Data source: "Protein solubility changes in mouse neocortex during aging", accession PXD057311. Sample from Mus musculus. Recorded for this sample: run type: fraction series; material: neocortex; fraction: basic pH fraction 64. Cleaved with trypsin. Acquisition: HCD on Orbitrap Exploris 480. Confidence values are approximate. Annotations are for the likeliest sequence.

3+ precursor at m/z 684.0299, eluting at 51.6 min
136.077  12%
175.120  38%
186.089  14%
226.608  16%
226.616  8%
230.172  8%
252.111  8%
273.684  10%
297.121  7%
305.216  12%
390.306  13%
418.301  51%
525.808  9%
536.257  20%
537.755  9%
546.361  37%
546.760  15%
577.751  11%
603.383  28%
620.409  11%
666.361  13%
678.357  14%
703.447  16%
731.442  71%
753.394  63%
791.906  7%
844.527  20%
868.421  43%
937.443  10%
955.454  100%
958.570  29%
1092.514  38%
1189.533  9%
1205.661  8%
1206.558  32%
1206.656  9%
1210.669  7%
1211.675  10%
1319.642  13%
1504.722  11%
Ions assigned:
175.120,y1+ +R
666.361,y5+
753.394,y6+ +S
868.421,y7+ +D
955.454,y8+ +S
1092.514,y9+ +H
546.760,y9++
1206.558,y10+ +N
1319.642,y11+ +L
1504.722,y13+ +GQ
418.301,b1+ +[+304.2071]-I
546.361,b2+ +Q
603.383,b3+ +G
731.442,b4+ +Q
844.527,b5+ +L
958.570,b6+ +N
937.443,y8-H2O+
537.755,y9-H2O++
1189.533,y10-NH3+
390.306,a1+
703.447,a4+
678.357,p-NH3+++
186.089,int(QG)
252.111,int(NH)
136.077,imm. Y
305.216,whole tag
Proposed peptides:
1. [+304.2071]-IQGQLNHSDSSQYIR (very strong, 99%)
Monoisotopic mass: 2049.0564 Da | Precursor mass error: +5.6 ppm | Matched intensity: 84% | Backbone bonds with an ion: 11 of 14 | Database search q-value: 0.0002 | Species: Mus musculus | Observed mass: 2049.068 Da | Residues whose order the peaks leave open: S11-I14